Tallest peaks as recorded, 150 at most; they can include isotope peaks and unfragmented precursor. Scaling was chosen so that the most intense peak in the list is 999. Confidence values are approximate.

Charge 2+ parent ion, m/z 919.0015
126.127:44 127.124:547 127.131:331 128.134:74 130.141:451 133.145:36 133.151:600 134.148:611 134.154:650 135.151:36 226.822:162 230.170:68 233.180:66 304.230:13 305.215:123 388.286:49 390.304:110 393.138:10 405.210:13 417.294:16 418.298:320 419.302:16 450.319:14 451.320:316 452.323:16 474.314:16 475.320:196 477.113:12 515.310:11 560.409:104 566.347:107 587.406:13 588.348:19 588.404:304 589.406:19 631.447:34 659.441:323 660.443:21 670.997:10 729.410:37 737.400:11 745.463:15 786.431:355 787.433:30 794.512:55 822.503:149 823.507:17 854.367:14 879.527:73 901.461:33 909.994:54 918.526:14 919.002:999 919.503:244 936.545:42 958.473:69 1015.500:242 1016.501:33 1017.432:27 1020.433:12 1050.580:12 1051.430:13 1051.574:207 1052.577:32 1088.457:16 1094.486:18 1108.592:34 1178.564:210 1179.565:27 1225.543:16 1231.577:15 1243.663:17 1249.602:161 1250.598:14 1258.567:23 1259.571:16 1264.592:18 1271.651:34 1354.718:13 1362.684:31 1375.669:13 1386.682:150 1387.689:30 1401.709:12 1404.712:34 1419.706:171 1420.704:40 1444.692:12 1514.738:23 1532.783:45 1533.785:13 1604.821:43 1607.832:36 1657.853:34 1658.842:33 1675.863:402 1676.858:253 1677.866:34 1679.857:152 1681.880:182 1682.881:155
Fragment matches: 451.32 is y1 +K(tmtpro), 566.35 is y2 +D, 729.41 is y3 +Y, 786.43 is y4 +G, 901.46 is y5 +D, 958.47 is y6 +G, 1015.50 is y7 +G, 1178.56 is y8 +Y, 1249.60 is y9 +A, 1362.68 is y10 +L, 1419.71 is y11 +G, 418.30 is b1 +(tmtpro)-L, 475.32 is b2 +G, 588.40 is b3 +L, 659.44 is b4 +A, 822.50 is b5 +Y, 879.53 is b6 +G, 936.55 is b7 +G, 1051.57 is b8 +D, 1108.59 is b9 +G, 1271.65 is b10 +Y, 1386.68 is b11 +D, 1401.71 is y11-H2O, 390.30 is a1, 560.41 is a3, 631.45 is a4, 794.51 is a5, 1243.66 is a10, 909.99 is precursor-H2O++, 919.00 is precursor++, 393.14 is internal YGGD, 405.21 is internal GLAY, 305.22 is cleaved tag, 126.13 is reporter ion, 127.12 is reporter ion, 127.13 is reporter ion, 128.13 is reporter ion, 130.14 is reporter ion, 133.15 is reporter ion, 133.15 is reporter ion, 134.15 is reporter ion, 134.15 is reporter ion, 135.15 is reporter ion, 419.30 is b1 iso1, 452.32 is y1 iso1, 589.41 is b3 iso1, 660.44 is b4 iso1, 787.43 is y4 iso1, 823.51 is b5 iso1, 919.50 is precursor++ iso1, 1016.50 is y7 iso1, 1052.58 is b8 iso1, 1179.57 is y8 iso1, 1250.60 is y9 iso1, 1387.69 is b11 iso1, 1420.70 is y11 iso1
Sequences that fit:
1. (tmtpro)-LGLAYGGDGYDK(tmtpro), 0.99
Monoisotopic mass: 1835.9915 Da; Error: -1.6 ppm; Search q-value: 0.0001; Order not shown by the fragments: none

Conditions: Protease used: trypsin. What were the spectra measured on? Orbitrap Fusion Lumos.